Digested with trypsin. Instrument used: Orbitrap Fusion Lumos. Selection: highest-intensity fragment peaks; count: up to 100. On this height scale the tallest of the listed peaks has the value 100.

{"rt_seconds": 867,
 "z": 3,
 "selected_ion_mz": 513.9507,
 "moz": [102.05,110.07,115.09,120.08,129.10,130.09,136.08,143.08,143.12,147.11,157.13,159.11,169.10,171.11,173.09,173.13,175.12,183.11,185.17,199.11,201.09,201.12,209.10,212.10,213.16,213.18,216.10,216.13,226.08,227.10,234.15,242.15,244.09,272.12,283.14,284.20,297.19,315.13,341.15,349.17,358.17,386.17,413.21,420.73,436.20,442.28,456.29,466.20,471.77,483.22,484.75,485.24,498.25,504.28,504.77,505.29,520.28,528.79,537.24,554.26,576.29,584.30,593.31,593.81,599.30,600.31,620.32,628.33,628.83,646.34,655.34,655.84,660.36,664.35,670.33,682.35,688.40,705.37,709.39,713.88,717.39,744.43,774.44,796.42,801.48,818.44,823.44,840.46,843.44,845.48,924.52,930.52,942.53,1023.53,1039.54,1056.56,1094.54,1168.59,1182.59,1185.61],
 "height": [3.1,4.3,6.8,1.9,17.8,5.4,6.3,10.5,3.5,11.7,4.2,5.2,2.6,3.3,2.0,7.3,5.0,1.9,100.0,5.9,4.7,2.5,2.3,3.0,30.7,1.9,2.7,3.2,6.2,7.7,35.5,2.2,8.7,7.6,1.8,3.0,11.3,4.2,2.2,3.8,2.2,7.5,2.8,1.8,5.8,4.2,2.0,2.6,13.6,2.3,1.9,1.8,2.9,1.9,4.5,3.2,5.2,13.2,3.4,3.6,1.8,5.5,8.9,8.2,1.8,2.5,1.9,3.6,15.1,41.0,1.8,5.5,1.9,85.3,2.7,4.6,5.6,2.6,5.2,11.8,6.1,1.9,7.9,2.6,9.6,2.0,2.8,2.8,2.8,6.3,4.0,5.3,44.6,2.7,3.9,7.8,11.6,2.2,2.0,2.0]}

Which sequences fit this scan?
LVAAENPAKPLSDSK (confidence 99%)

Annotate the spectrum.
102.05: imm E, 115.09: internal AA-28, 129.10: y1-18, 130.09: y1-17, 143.08: internal AA, 143.12: internal VA-28, 147.11: y1, 169.10: internal PA, 171.11: internal VA, 173.09: internal AE-28, 173.13: internal LS-28, 183.11: internal LS-18, 185.17: a2, 201.09: internal AE, 201.12: internal LS, 212.10: internal NP, 213.16: b2, 216.10: internal EN-28, 216.13: y2-18, 226.08: internal EN-18, 234.15: y2, 242.15: internal VAA, 244.09: internal EN, 272.12: internal AAE, 283.14: internal NPA, 284.20: b3, 297.19: internal PAK, 315.13: internal AEN, 341.15: internal ENP, 349.17: y3, 386.17: internal AAEN, 413.21: internal PLSD, 436.20: y4, 471.77: y9^2+, 520.28: y10-17^2+, 528.79: y10^2+, 584.30: y11-18^2+, 593.31: y11^2+, 620.32: y12-17^2+, 628.33: y6-18, 628.83: y12^2+, 646.34: y6, 655.34: y13-18^2+, 655.84: y13-17^2+, 664.35: y13^2+, 705.37: y14-17^2+, 713.88: y14^2+, 774.44: y7, 845.48: y8, 924.52: y9-18, 942.53: y9, 1039.54: y10-17, 1056.56: y10, 1168.59: y11-17, 1185.61: y11

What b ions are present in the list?
b2 and b3.

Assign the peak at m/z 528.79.
mz=528.79; ion=y10^2+; description=the last 10 residues (NPAKPLSDSK), charge 2+

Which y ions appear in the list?
y1, y2, y3, y4, y6, y7, y8, y9, y10, y11, y12, y13 and y14.